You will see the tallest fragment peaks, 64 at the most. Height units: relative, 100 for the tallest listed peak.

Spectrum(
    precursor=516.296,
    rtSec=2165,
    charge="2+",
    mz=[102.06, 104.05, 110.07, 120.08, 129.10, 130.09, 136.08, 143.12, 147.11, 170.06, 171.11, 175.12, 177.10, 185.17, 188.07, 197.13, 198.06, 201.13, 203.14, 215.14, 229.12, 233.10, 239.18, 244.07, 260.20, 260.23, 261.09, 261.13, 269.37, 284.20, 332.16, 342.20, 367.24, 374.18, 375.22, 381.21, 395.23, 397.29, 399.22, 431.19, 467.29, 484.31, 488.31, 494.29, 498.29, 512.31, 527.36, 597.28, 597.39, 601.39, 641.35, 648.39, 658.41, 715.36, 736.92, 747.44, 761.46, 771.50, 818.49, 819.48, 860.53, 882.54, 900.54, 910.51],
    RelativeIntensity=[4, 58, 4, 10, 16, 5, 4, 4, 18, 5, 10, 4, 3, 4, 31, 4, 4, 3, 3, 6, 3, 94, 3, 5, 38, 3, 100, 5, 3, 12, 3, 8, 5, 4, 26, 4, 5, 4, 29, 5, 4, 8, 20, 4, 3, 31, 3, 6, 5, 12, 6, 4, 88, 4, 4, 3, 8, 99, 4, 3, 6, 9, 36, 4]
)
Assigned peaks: 147.11 y_1+ +K, 260.20 y_2+ +I, 375.22 y_3+ +D, 488.31 y_4+ +I, 601.39 y_5+ +L, 658.41 y_6+ +G, 771.50 y_7+ +I, 900.54 y_8+ +E, 261.09 b_2+ +ME, 374.18 b_3+ +I, 431.19 b_4+ +G, 129.10 y_1-H2O+, 130.09 y_1-NH3+, 233.10 a_2+, 143.12 int IG-CO, 171.11 int IG, 201.13 int ID-CO, 229.12 int ID, 284.20 int IGL, 342.20 int LID, 399.22 int GLID, 102.06 imm E, 104.05 imm M
Best hit: MEIGLIDIK - very strong
Modified residues: none | Elemental formula: C46H82N10O14S | Calculated monoisotopic mass: 1030.5733 Da | Cleavages seen: 8 of 8 | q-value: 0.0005 | Protein: Cobyric acid synthase related protein (MMP0028, Q6M189) | Residues: 1-9 | Protein's organism: Methanococcus maripaludis | Neutral mass: 1030.577 Da

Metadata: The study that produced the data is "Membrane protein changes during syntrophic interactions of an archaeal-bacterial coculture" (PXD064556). Species in the dataset: Nitratidesulfovibrio vulgaris str. Hildenborough and Methanococcus maripaludis S2. Recorded for this sample: treatment: monoculture; material: whole cells; medium: CCMA medium, anaerobic, 37 °C; time: stationary phase. Proteolysis: trypsin. Instrument: Orbitrap Exploris 480 (fragmentation by HCD).